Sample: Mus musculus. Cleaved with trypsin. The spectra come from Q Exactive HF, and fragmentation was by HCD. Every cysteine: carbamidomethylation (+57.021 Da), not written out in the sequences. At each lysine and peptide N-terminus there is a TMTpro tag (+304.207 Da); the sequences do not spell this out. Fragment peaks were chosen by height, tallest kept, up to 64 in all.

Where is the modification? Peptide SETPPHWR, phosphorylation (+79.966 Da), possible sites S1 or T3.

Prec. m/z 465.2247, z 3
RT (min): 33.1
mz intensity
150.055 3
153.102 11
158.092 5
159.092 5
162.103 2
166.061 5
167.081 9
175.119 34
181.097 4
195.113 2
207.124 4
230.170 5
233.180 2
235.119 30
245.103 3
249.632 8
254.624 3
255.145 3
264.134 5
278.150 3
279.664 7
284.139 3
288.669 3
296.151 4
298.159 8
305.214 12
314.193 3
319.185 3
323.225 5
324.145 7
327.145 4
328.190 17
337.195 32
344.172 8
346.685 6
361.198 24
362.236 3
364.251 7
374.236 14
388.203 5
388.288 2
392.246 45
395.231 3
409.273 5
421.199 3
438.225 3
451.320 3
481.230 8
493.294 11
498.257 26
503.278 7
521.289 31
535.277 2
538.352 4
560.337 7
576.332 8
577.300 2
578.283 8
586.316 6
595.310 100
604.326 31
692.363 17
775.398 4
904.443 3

The ion evidence from b1 at 392.246 and b2 at 521.289 matches a modified T3 and not a modification on S1. The modification resides on T3; written in full, SET[Phospho]PPHWR.

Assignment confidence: very strong
Fragment matches:
- y1-NH3, 158.092
- Imm-W, 159.092
- y1, 175.119
- internal-PP, 195.113
- internal-PH-CO, 207.124
- internal-PH, 235.119
- y3++, 249.632
- internal-HW-CO, 296.151
- y4++, 298.159
- cleaved tag, 305.214
- internal-HW, 324.145
- y2-NH3, 344.172
- y5++, 346.685
- y2, 361.198
- a1, 364.251
- y6-H3PO4++, 388.203
- b1, 392.246
- internal-PHW, 421.199
- y3-NH3, 481.230
- a2, 493.294
- y3, 498.257
- b2-H2O, 503.278
- b2, 521.289
- y4-H2O, 577.300
- y4-NH3, 578.283
- y4, 595.310
- b3-H3PO4, 604.326
- y5, 692.363
- y6-H3PO4, 775.398
- y7-H3PO4, 904.443